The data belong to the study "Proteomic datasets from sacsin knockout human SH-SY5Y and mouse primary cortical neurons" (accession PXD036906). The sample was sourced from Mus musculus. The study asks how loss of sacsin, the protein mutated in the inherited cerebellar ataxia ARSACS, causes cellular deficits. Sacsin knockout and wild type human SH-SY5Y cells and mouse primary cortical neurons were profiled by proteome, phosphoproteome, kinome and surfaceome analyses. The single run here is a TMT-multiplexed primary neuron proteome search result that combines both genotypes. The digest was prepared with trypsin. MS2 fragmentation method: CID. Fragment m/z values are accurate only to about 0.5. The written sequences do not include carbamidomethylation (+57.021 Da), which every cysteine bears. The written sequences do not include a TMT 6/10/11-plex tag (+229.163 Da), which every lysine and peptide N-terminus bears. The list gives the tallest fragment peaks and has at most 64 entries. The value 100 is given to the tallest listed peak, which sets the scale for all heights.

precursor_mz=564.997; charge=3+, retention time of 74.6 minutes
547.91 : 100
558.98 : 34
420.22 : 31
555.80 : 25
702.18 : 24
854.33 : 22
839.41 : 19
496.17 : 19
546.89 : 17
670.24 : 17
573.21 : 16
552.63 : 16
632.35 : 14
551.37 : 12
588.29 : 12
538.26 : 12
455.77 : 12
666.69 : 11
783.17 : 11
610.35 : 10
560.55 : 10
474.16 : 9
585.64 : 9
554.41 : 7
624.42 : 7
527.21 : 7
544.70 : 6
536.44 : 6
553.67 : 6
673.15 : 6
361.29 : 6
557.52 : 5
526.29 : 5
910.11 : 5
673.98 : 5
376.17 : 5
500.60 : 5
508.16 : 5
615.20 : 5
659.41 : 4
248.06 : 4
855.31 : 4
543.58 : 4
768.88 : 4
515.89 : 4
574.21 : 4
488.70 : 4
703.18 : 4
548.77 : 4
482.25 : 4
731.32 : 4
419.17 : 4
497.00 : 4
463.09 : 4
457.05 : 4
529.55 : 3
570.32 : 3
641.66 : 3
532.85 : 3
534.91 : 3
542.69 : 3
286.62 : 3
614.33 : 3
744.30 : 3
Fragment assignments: 474.16: y3 +LWR | 573.21: y4 +V | 702.18: y5 +E | 839.41: y6 +H | 420.22: y6++ | 455.77: y7++ +A | 670.24: b5 | 854.33: b7 +LA | 496.17: b8++ +H | 610.35: b10++ +EV | 538.26: b3-H2O | 666.69: b11++ or y12-H2O++ | 558.98: prec-H2O+++ | 574.21: y4 M+1 | 703.18: y5 M+1 | 855.31: b7 M+1
Leading candidate: LNVGGLAHEVLWR 99%
Monoisotopic mass: 1691.9674 Da | Backbone bonds with an ion: 6 of 12 | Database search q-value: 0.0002 | Organism: Mus musculus | Residues the ladder does not order: L1-G5, L11-R13